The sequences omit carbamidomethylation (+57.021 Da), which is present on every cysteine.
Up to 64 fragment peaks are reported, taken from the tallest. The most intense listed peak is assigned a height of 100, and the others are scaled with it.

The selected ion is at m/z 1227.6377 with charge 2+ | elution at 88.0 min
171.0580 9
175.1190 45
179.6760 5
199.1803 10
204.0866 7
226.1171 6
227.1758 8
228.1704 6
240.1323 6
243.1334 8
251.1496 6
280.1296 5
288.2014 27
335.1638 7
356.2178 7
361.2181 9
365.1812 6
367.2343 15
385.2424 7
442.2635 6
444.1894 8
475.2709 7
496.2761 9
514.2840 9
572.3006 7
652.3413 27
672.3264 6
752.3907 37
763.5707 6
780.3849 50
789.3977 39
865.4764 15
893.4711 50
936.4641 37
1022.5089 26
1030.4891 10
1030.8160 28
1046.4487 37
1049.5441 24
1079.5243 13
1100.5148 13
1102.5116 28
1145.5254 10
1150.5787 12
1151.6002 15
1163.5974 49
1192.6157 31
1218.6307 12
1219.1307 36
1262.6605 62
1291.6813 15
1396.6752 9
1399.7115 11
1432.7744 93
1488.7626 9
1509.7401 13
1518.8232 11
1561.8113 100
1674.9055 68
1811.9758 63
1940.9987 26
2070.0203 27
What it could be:
#1 (ac)-TKLEEHLEGIVNIFHQYSVR - 0.98
Theoretical neutral mass: 2453.2703 Da; Bond coverage: 15 of 19; Neutral mass: 2453.261 Da; Residues the ladder does not order: T1-L3, Q16-Y17, S18-V19
Fragment ions: 175.1190 [y1] | 243.1334 [int LE] | 251.1496 [int HL] | 361.2181 [y3] | 367.2343 [b3-H2O] | 385.2424 [b3] | 496.2761 [b4-H2O] | 514.2840 [b4] | 652.3413 [y5] | 752.3907 [a6] | 780.3849 [b6] | 789.3977 [y6] | 865.4764 [a7] | 893.4711 [b7] | 936.4641 [y7] | 1022.5089 [b8] | 1049.5441 [y8] | 1079.5243 [b9] | 1163.5974 [y9] | 1192.6157 [b10] | 1218.6307 [precursor-H2O^2] | 1219.1307 [precursor-NH3^2] | 1262.6605 [y10] | 1291.6813 [b11] | 1432.7744 [y12] | 1518.8232 [b13] | 1561.8113 [y13] | 1674.9055 [y14] | 1811.9758 [y15] | 1940.9987 [y16] | 2070.0203 [y17]

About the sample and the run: Sample: Homo sapiens. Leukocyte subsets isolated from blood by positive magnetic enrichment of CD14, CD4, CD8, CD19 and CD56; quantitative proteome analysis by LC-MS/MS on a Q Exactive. Protease used: trypsin. Fragmented by HCD.